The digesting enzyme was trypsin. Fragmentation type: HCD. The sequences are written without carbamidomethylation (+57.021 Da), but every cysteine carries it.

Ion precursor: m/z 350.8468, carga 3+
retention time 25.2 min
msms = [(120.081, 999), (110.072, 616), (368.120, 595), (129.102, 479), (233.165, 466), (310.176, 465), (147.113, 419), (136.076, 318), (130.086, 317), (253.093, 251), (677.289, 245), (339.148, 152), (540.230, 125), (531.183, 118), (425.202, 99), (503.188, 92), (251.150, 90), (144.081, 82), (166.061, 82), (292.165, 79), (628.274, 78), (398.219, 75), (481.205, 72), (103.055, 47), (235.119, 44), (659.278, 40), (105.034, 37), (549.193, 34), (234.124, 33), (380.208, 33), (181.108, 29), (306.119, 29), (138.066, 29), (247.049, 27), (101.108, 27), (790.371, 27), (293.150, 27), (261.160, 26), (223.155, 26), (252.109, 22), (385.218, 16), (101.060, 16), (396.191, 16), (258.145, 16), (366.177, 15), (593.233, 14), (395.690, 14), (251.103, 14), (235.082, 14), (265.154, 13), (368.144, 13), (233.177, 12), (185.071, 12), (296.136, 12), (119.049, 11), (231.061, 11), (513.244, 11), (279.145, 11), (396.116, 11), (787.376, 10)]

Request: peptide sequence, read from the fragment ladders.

Taking the precursor at m/z 350.8468 with its charge of 3+, we get a neutral mass of 1049.519 Da.

The y ladder begins at 19.018 (water plus a proton) and is read from the C-terminus:
y1 147.113: +128.095 = K
y2 310.176: +163.063 = Y
y3 425.202: +115.026 = D
y4 540.230: +115.028 = D
y5 677.289: +137.059 = H
y6 790.371: +113.082 = L/I
Taking the last y ion from MH+ leaves 260.15 = a gap that may be F + L/I (this step gives no order)

The steps fix [260.15 Da]LHDDYK, where a mass stands for residues that they leave open. Read L as L or I.

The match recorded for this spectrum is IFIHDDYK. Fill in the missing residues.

260.15 Da is IF, whose residues add up to 260.152.
Its calculated mass is 1049.518 Da, and the precursor gives 1049.519.

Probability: 99%
Assigned peaks: 101.11 [immonium K] | 110.07 [immonium H] | 120.08 [immonium F] | 129.10 [y1-H2O] | 130.09 [y1-NH3] | 136.08 [immonium Y] | 147.11 [y1] | 223.16 [int(IH-CO)] | 231.06 [int(DD)] | 233.17 [a2] | 251.15 [int(IH)] | 253.09 [int(HD)] | 261.16 [b2] | 292.17 [y2-H2O] | 293.15 [y2-NH3] | 310.18 [y2] | 339.15 [y5++] | 366.18 [int(IHD)] | 368.12 [int(HDD)] | 395.69 [y6++] | 398.22 [int(FIH)] | 425.20 [y3] | 481.21 [int(IHDD)] | 513.24 [int(FIHD)] | 531.18 [int(HDDY)] | 540.23 [y4] | 659.28 [y5-H2O] | 677.29 [y5] | 790.37 [y6]